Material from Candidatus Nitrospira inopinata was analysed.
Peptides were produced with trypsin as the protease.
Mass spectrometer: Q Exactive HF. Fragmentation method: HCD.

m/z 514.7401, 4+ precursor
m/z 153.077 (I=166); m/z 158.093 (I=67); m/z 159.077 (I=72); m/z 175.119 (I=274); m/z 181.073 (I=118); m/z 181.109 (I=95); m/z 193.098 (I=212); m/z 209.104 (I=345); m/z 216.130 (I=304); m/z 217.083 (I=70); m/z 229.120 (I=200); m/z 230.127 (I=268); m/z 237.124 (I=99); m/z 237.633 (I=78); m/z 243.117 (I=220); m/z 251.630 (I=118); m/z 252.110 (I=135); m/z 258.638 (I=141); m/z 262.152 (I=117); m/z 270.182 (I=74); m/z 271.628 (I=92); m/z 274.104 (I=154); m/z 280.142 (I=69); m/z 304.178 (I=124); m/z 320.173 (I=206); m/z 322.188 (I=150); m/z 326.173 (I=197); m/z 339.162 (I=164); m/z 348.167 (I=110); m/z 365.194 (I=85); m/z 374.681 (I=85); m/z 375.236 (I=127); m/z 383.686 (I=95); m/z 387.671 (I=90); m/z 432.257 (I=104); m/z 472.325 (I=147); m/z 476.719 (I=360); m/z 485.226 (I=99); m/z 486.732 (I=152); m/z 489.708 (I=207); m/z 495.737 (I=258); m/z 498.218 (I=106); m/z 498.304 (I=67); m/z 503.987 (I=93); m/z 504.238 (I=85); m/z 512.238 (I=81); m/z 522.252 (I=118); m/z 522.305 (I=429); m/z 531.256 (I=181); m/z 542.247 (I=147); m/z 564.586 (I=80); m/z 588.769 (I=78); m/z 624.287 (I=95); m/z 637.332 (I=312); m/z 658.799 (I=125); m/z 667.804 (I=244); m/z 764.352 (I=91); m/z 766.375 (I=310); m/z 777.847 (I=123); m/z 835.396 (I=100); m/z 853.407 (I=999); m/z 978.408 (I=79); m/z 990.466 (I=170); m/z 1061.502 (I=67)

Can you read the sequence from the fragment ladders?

Taking the precursor at m/z 514.7401 with its charge of 4+, we get a neutral mass of 2054.931 Da.

y series, read from the C-terminus, beginning at water plus a proton (19.018):
y1 175.119: +156.101 = R
y2 262.152: +87.033 = S
y3 375.236: +113.084 = L/I
y4 522.305: +147.069 = F
y5 637.332: +115.027 = D
y6 766.375: +129.043 = E
y7 853.407: +87.032 = S
y8 990.466: +137.059 = H
y9 1061.502: +71.036 = A
What is left from the last y ion to MH+: 994.44 = unidentified residues

Reading from the N-terminal end, the b series starts at a proton (1.007):
b1 181.073: +180.066 = H with the terminal +43.01
b2 252.110: +71.037 = A
b3 365.194: +113.084 = L/I

Joining the ladders at b 365.194 and y 1061.502: 630.25 = unidentified residues

The steps fix [Carbamyl]-HAL<630.25>AHSEDFLSR, where a mass stands for residues that they leave open. I and L are not distinguished.

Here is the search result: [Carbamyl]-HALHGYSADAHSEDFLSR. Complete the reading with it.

Gap 630.25 -> HGYSAD (630.240)
Whole peptide: calculated 2054.919 Da, measured 2054.931.

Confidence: 0.85
Interpreted peaks: a1 at 153.077, y1-NH3 at 158.093, int. SA at 159.077, y1 at 175.119, b1 at 181.073, int. AH-CO at 181.109, int. AH at 209.104, int. SE at 217.083, b4++ at 251.630, b2 at 252.110, y2 at 262.152, int. SAD at 274.104, b5++ at 280.142, int. ALH at 322.188, b3 at 365.194, y3 at 375.236, y8-H2O++ at 486.732, y8++ at 495.737, b9++ at 498.218, y9-H2O++ at 522.252, y4 at 522.305, y9++ at 531.256, y15+++ at 564.586, y10++ at 588.769, y11++ at 624.287, y5 at 637.332, y12-H2O++ at 658.799, y12++ at 667.804, y6 at 766.375, y14++ at 777.847, y7-H2O at 835.396, y7 at 853.407, y8 at 990.466, y9 at 1061.502